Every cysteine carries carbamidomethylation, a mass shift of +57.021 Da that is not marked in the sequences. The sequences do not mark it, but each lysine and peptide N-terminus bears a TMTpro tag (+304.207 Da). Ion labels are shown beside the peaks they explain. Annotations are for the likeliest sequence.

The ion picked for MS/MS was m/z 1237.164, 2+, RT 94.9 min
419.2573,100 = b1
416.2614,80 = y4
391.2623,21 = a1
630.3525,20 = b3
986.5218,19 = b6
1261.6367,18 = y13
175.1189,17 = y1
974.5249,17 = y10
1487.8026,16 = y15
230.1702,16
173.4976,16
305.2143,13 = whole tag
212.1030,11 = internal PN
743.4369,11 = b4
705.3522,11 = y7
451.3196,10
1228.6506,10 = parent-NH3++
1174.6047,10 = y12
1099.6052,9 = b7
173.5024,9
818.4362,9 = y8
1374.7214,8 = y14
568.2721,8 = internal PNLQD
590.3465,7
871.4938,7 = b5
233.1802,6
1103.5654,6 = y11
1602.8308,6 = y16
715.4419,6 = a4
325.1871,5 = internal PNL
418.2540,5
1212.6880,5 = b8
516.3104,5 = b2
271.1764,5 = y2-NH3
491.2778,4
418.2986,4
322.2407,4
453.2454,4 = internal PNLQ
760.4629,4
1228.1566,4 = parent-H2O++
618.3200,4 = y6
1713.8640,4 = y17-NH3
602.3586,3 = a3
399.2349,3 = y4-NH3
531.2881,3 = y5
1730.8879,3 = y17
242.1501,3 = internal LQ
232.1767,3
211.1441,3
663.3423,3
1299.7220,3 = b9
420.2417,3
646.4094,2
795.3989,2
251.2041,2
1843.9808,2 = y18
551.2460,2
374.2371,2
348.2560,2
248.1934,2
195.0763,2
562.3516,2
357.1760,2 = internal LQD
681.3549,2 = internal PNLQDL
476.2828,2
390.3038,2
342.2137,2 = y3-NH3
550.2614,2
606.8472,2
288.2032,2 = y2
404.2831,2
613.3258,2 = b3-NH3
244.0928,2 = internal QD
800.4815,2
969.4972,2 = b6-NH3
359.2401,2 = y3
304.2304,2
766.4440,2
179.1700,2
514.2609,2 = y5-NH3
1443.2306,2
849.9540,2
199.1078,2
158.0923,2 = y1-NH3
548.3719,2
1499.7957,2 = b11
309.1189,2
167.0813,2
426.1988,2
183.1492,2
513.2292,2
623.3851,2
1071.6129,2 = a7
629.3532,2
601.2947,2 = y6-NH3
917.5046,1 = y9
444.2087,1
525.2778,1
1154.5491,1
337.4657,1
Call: NPNLQDLLSAEGVLSSDGALR
Probability: 99%
Mods: only the fixed ones
Formula: C99[13C]7H178N28[15N]2O37
Calculated monoisotopic mass: 2472.3145 Da
Matched intensity: 76%
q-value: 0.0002
From protein: Misato mitochondrial distribution and morphology regulator 1 (Msto1, A0A8I6AIT8)
Protein positions: 125-145
Organism: Rattus norvegicus
Observed mass: 2472.313 Da

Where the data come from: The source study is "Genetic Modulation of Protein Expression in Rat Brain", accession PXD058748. Origin (species): Rattus norvegicus. The sample: material: whole brain. Proteolytic enzyme: trypsin. Note that the data were acquired on Orbitrap Fusion with HCD fragmentation.